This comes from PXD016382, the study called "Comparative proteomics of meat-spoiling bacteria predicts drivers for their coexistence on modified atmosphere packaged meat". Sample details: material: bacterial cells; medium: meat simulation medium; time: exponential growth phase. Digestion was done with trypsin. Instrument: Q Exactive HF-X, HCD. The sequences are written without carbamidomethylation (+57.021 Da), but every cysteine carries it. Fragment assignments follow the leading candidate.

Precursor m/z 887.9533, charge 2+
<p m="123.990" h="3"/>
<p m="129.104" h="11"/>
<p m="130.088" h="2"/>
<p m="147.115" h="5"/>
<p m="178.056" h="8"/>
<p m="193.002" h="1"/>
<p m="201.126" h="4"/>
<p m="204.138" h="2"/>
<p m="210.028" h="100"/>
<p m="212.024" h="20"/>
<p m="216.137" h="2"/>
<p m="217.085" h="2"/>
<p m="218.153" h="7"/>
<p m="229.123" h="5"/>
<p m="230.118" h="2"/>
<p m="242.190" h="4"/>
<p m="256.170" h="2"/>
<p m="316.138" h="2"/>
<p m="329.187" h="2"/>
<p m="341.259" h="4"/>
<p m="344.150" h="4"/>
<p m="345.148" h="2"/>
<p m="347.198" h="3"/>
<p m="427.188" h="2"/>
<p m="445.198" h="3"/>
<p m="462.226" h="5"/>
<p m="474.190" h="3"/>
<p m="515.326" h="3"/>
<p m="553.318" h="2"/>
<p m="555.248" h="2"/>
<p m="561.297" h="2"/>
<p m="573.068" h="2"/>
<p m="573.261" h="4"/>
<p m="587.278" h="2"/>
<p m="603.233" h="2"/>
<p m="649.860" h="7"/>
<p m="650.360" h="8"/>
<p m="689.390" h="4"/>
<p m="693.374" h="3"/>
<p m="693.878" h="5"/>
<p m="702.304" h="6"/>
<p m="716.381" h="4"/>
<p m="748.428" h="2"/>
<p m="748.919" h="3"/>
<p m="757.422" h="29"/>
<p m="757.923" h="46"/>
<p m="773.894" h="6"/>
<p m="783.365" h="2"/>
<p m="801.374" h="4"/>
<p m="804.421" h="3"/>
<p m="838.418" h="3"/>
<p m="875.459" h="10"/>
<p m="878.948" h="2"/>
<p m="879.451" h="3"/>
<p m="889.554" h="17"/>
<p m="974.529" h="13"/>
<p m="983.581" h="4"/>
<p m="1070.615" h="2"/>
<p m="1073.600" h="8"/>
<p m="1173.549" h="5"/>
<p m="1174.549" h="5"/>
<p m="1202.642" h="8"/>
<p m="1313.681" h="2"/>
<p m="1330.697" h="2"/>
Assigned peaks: 147.115 -> y1 | 218.153 -> y2 | 347.198 -> y3 | 462.226 -> y4 | 561.297 -> y5 | 689.390 -> y6 | 804.421 -> y7 | 875.459 -> y8 | 974.529 -> y9 | 1073.600 -> y10 | 1202.642 -> y11 | 1330.697 -> y12 | 716.381 -> y13^2+ | 773.894 -> y14^2+ | 838.418 -> y15^2+ | 229.123 -> b2 | 344.150 -> b3 | 445.198 -> b4 | 573.261 -> b5 | 702.304 -> b6 | 801.374 -> b7 | 1313.681 -> b12 | 129.104 -> y1-H2O | 130.088 -> y1-NH3 | 329.187 -> y3-H2O | 427.188 -> b4-H2O | 555.248 -> b5-H2O | 783.365 -> b7-H2O | 201.126 -> a2 | 878.948 -> precursor-H2O^2+ | 345.148 -> DTQ internal | 474.190 -> EDTQ internal | 879.451 -> precursor-H2O^2+ iso1
Putative peptide: VEDTQEVVADKVDEAK - 99%
Mods: none
Elemental formula: C74H123N19O31
Theoretical neutral mass: 1773.8632 Da
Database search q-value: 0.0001
Neutral mass: 1773.892 Da